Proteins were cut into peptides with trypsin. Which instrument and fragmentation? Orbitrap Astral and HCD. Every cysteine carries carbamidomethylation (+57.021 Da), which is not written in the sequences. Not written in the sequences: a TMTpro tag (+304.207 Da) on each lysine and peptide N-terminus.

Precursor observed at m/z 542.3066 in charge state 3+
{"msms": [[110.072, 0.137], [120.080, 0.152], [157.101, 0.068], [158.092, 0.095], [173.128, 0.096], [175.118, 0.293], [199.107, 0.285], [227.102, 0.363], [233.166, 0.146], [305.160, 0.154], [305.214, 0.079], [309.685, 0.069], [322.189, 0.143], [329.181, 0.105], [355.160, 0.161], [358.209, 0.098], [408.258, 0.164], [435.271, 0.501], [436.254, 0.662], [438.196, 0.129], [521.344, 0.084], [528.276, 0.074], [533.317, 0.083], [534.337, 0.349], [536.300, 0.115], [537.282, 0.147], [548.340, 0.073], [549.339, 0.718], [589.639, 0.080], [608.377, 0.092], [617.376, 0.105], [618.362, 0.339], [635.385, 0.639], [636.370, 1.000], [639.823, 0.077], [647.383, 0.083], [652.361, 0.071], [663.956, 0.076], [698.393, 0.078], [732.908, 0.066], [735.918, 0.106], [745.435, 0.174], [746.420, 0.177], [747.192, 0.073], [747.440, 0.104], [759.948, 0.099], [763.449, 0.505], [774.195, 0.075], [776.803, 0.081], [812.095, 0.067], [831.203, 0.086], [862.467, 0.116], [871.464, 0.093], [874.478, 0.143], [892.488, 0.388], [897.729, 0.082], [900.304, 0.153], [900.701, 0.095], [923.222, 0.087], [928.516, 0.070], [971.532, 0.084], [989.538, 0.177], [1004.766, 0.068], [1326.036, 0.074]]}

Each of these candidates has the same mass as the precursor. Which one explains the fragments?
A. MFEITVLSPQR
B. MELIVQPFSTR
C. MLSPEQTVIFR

C. Matched b and y ions per candidate: 2 for A, 2 for B and 12 for C.

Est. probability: 99%
Peak labels:
* 175.118 = y1+
* 322.189 = y2+
* 435.271 = y3+
* 534.337 = y4+
* 635.385 = y5+
* 763.449 = y6+
* 892.488 = y7+
* 989.538 = y8+
* 436.254 = b1+
* 549.339 = b2+
* 636.370 = b3+
* 862.467 = b5+
* 158.092 = y1-NH3+
* 305.160 = y2-NH3+
* 617.376 = y5-H2O+
* 309.685 = y5-NH3++
* 745.435 = y6-H2O+
* 746.420 = y6-NH3+
* 874.478 = y7-H2O+
* 971.532 = y8-H2O+
* 618.362 = b3-H2O+
* 408.258 = a1+
* 521.344 = a2+
* 608.377 = a3+
* 536.300 = parent-H2O+++
* 199.107 = internal PE-CO
* 227.102 = internal PE
* 329.181 = internal QTV
* 355.160 = internal PEQ
* 120.080 = imm. F
* 305.214 = whole tag